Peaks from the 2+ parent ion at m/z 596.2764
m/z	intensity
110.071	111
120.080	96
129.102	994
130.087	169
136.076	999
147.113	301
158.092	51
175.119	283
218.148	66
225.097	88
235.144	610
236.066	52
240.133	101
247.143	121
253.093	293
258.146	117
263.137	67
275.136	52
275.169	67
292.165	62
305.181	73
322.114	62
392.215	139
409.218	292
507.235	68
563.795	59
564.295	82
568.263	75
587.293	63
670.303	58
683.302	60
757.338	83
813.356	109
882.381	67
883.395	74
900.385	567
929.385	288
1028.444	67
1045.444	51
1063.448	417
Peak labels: 175.119 = y1; 409.218 = y3; 813.356 = y7; 900.385 = y8; 1063.448 = y9; 292.165 = b2; 158.092 = y1-NH3; 882.381 = y8-H2O; 1045.444 = y9-H2O; 275.136 = b2-NH3; 136.076 = Y immonium
Proposed peptides: {"KYSGTMDAYR": 0.99}
Modifications: none | Molecular formula: C51H78N14O17S | Observed mass: 1190.538 Da | Order not fixed by the main ion series: G4-D7, A8-Y9

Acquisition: Experimental condition: run type: standard. Fragmentation: HCD. No biological sample was used; the peptides were synthesised.